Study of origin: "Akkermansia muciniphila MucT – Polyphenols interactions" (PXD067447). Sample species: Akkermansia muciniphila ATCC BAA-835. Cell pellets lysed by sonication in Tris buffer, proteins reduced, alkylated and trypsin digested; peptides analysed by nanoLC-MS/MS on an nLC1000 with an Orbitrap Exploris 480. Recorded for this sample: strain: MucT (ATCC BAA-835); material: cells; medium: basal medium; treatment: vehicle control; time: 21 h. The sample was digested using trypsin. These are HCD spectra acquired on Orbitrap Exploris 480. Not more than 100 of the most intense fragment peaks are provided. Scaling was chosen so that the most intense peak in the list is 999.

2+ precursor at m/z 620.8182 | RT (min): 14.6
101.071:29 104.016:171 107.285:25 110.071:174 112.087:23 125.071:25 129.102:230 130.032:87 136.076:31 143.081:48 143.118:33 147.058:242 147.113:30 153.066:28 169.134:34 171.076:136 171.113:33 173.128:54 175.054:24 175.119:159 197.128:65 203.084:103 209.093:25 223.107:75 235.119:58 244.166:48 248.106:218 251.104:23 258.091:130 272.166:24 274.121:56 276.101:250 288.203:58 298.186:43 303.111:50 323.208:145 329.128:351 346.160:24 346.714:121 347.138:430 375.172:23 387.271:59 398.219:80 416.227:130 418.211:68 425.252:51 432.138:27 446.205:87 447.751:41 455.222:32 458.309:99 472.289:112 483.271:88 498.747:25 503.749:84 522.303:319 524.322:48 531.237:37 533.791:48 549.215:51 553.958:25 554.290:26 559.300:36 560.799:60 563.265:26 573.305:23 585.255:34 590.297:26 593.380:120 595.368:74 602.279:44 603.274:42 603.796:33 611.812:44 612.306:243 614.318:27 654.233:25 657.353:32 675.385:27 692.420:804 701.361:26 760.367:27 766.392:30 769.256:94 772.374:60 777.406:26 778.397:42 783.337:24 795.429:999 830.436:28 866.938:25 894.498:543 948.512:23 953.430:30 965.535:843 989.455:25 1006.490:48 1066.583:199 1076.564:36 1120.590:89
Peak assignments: y1 = 175.119, y2 = 288.203, y3 = 387.271, y4 = 458.309, y5 = 595.368, y5 2+ = 298.186, y6 = 692.420, y6 2+ = 346.714, y7 = 795.429, y7 2+ = 398.219, y8 = 894.498, y8 2+ = 447.751, y9 = 965.535, y9 2+ = 483.271, y10 = 1066.583, y10 2+ = 533.791, b2 = 276.101, b3 = 347.138, b4 = 446.205, b5 = 549.215, b9 = 953.430, y7-NH3 = 778.397, y9-NH3 = 948.512, b2-H2O = 258.091, b3-H2O = 329.128, a1 = 147.058, a2 = 248.106, a4 = 418.211, p-H2O 2+ = 611.812, p-NH3 2+ = 612.306, AV-CO internal = 143.118, AV internal = 171.113, VC internal = 203.084, PH internal = 235.119, AVC internal = 274.121, TAVC internal = 375.172, imm. H = 110.071, imm. R-NH3 = 112.087
Suggested sequence: C[Propionamide]TAVCPHAVIR - highly likely
Modified residues: propionamide on C1 | Calculated mass: 1239.6216 Da | Precursor error: +0.2 ppm | Matched intensity: 67% | Protein: Pyruvate flavodoxin/ferredoxin oxidoreductase domain protein (Amuc_0799, B2UQ98) | Residues: 708-718 | Neutral mass: 1239.622 Da | Order not fixed by the main ion series: none